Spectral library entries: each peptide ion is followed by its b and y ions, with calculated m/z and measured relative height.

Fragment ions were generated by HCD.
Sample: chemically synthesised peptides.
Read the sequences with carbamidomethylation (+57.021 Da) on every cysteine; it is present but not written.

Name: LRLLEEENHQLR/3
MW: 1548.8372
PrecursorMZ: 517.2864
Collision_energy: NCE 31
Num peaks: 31
175.119 39 y1
270.192 13 b2
277.164 77 y4 2+
288.203 43 y2
313.205 4 b5 2+
334.185 51 y5 2+
377.727 6 b6 2+
383.277 9 b3
398.707 20 y6 2+
416.262 100 y3
442.248 4 b7 2+
463.228 18 y7 2+
496.361 29 b4
499.269 5 b8 2+
527.749 8 y8 2+
553.320 63 y4
567.799 23 b9 2+
584.291 10 y9 2+
625.403 53 b5
631.828 22 b10 2+
640.833 18 y10 2+
667.363 36 y5
688.370 6 b11 2+
718.884 2 y11 2+
754.446 50 b6
796.406 10 y6
883.488 39 b7
925.449 5 y7
997.531 50 b8
1054.491 3 y8
1134.590 2 b9

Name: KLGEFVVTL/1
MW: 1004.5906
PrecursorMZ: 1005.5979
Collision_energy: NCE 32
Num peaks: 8
233.150 4 y2
242.186 4 b2
299.208 5 b3
428.250 22 b4
575.319 39 b5
674.387 99 b6
773.456 100 b7
874.503 30 b8

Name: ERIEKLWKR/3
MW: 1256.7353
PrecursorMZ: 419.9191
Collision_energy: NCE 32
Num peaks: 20
175.119 41 y1
245.150 5 y3 2+
286.151 16 b2
301.692 8 y4 2+
303.214 29 y2
365.740 4 y5 2+
385.232 12 b6 2+
399.235 8 b3
430.261 1 y6 2+
486.803 3 y7 2+
489.293 100 y3
528.278 32 b4
542.319 1 b8 2+
564.854 1 y8 2+
602.377 37 y4
656.373 49 b5
730.472 5 y5
769.457 4 b6
859.515 1 y6
955.536 1 b7

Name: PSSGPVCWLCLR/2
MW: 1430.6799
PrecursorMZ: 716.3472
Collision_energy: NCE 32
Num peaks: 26
175.119 15 y1
185.092 29 b2
272.124 9 b3
288.203 9 y2
329.146 12 b4
426.198 3 b5
448.234 29 y3
454.217 3 y6 2+
503.752 1 y7 2+
525.267 7 b6
552.278 30 y8 2+
561.318 28 y4
580.789 13 y9 2+
624.305 6 y10 2+
667.821 2 y11 2+
685.297 3 b7
747.397 46 y5
871.377 3 b8
907.428 100 y6
984.461 1 b9
1006.496 22 y7
1103.549 68 y8
1160.570 53 y9
1247.602 69 y10
1257.575 3 b11
1334.634 70 y11

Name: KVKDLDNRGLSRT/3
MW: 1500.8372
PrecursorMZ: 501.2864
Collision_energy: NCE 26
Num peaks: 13
120.066 2 y1
228.171 5 b2
356.266 2 b3
402.228 100 y7 2+
459.741 2 y8 2+
471.293 3 b4
485.277 1 b8 2+
516.283 21 y9 2+
533.304 2 y5
573.797 16 y10 2+
637.844 66 y11 2+
687.378 41 y12 2+
699.404 29 b6

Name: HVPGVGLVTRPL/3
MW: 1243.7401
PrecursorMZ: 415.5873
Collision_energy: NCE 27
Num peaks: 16
132.102 14 y1
229.155 12 y2
237.135 45 b2
245.642 3 b5 2+
274.153 4 b6 2+
293.190 11 y5 2+
330.695 2 b7 2+
385.256 8 y3
391.209 30 b4
486.303 100 y4
490.277 13 b5
547.299 66 b6
585.372 91 y5
660.383 29 b7
698.456 6 y6
755.477 13 y7

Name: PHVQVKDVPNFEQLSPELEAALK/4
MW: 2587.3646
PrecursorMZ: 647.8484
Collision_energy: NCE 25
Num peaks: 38
147.113 3 y1
235.119 7 b2
260.197 2 y2
322.703 1 y6 2+
331.234 1 y3
334.187 2 b3
334.191 2 b9 3+
402.271 3 y4
421.228 3 b11 3+
435.750 92 y8 2+
452.256 11 b8 2+
462.246 2 b4
464.242 17 b12 3+
479.266 18 y9 2+
500.782 1 b9 2+
506.928 12 b13 3+
531.314 5 y5
544.623 8 b14 3+
557.804 19 b10 2+
561.314 4 b5
573.634 32 b15 3+
599.838 1 y11 2+
631.338 24 b11 2+
644.398 10 y6
648.999 5 b17 3+
695.859 30 b12 2+
759.889 91 b13 2+
773.440 8 y7
785.425 1 y21 3+
794.914 1 y14 2+
804.436 2 b7
816.431 35 b14 2+
859.947 23 b15 2+
870.493 100 y8
903.505 4 b8
957.525 25 y9
1070.609 7 y10
1198.668 2 y11

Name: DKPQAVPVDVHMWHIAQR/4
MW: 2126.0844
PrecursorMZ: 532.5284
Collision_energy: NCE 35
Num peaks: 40
175.119 20 y1
244.129 9 b2
244.153 3 y4 2+
270.642 12 b5 2+
303.178 8 y2
312.682 11 y5 2+
320.177 3 b6 2+
341.182 1 b3
360.184 14 y8 3+
368.703 3 b7 2+
374.215 44 y3
393.206 15 y9 3+
405.722 3 y6 2+
431.549 3 y10 3+
464.572 1 y11 3+
469.241 13 b4
471.242 13 y7 2+
487.299 31 y4
496.922 47 y12 3+
539.772 48 y8 2+
540.278 100 b5
589.306 29 y9 2+
593.814 2 b11 2+
624.358 30 y5
628.661 7 y16 3+
639.346 25 b6
646.819 50 y10 2+
659.335 1 b12 2+
696.354 20 y11 2+
744.880 89 y12 2+
752.374 1 b13 2+
794.414 5 y13 2+
810.437 32 y6
829.933 4 y14 2+
941.477 23 y7
942.489 11 y16 2+
950.494 3 b9
1078.536 11 y8
1177.605 2 y9
1292.632 1 y10

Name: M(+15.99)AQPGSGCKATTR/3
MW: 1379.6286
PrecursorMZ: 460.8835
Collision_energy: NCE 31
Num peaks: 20
175.119 5 y1
219.080 6 b2
276.167 1 y2
288.677 1 y5 2+
347.138 9 b3
368.692 1 y6 2+
377.214 4 y3
397.203 2 y7 2+
440.719 5 y8 2+
448.251 11 y4
469.230 11 y9 2+
517.756 100 y10 2+
576.346 4 y5
581.785 2 y11 2+
617.304 2 y12 2+
736.377 1 y6
793.398 3 y7
880.431 2 y8
937.452 5 y9
1034.505 4 y10

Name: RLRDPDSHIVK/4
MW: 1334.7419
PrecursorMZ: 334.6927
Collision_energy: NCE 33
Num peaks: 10
147.113 48 y1
213.650 11 b3 2+
246.181 24 y2
270.192 23 b2
271.164 100 b4 2+
292.182 13 y5 2+
377.204 84 b6 2+
420.720 20 b7 2+
489.249 30 b8 2+
541.320 11 b4

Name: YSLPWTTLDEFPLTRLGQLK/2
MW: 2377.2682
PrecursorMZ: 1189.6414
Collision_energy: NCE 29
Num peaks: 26
147.113 5 y1
251.103 4 b2
260.197 3 y2
445.277 4 y4
461.239 1 b4
558.361 2 y5
647.319 2 b5
714.462 3 y6
748.366 2 b6
815.510 3 y7
815.962 1 y14 2+
866.486 6 y15 2+
959.525 3 y16 2+
1008.052 100 y17 2+
1025.647 33 y9
1064.594 15 y18 2+
1077.525 3 b9
1108.110 4 y19 2+
1172.715 14 y10
1206.568 1 b10
1301.758 18 y11
1416.785 21 y12
1529.869 8 y13
1630.916 13 y14
1731.964 10 y15
1918.043 2 y16

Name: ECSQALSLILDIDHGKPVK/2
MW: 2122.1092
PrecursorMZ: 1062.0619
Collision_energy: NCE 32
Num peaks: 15
147.113 23 y1
290.081 32 b2
343.234 59 y3
528.350 23 y5
576.208 40 b5
665.409 80 y6
780.436 28 y7
893.520 48 y8
1008.547 38 y9
1121.631 72 y10
1234.715 69 y11
1347.799 43 y12
1434.832 100 y13
1547.916 44 y14
1618.953 25 y15

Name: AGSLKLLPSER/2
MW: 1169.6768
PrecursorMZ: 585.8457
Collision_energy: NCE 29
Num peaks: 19
129.066 1 b2
175.119 14 y1
216.098 21 b3
304.162 1 y2
329.182 11 b4
391.194 2 y3
421.758 20 y7 2+
457.277 10 b5
478.300 8 y8 2+
488.246 74 y4
521.816 8 y9 2+
550.327 10 y10 2+
570.361 30 b6
601.330 64 y5
683.445 25 b7
714.414 100 y6
842.509 39 y7
955.594 4 y8
996.572 2 b10